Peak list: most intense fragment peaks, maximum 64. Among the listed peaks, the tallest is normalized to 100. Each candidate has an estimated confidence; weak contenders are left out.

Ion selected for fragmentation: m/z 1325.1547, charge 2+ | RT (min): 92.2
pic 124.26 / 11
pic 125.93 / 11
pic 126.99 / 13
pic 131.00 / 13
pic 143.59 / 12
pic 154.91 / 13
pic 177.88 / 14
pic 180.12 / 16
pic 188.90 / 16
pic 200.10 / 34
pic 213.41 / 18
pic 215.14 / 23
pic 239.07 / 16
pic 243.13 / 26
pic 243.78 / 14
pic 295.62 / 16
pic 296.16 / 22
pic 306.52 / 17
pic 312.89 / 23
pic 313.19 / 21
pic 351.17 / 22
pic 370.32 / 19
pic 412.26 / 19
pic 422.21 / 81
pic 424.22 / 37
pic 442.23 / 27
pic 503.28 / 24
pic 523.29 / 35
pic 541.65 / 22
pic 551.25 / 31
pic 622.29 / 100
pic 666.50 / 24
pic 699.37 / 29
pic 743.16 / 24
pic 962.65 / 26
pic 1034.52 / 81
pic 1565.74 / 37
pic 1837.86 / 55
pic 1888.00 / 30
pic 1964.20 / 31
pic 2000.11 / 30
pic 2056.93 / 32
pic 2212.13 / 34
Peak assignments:
351.17	y3
422.21	y4
551.25	y5
622.29	y6
1034.52	y10
1565.74	y15
1837.86	y18
243.13	b2
442.23	b4
699.37	b7
296.16	b3-H2O
424.22	b4-H2O
523.29	b5-H2O
215.14	a2
200.10	internal AQ
313.19	internal IAQ
412.26	internal IAQV
Match: EIAQVGTISANSDESIGEIIAEAM[Oxidation]GK (prob. 0.90)
Elemental formula: C110H185N29O44S
Precursor mass error: +3.7 ppm
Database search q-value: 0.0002
Source protein: Chaperonin GroEL (groEL, A0A2K8U353)
Precursor neutral mass: 2648.295 Da
Residues the ladder does not order: E1-I2, A3-Q4, V5-T7, S9-N11, S12-I16, G17-I20, M24-K26

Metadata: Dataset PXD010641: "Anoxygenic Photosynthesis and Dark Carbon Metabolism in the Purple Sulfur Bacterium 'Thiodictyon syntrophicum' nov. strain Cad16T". Sample organism: Candidatus Thiodictyon syntrophicum str. Cad16. Sample conditions: strain: Cad16T; genome: GCA_002813775.1; material: cells from in situ dialysis bag culture; medium: autotrophic Pfennig's medium II; setting: Lake Cadagno chemocline, in situ. Proteins were cut into peptides with trypsin. MS2 spectra: HCD, acquired on Q Exactive.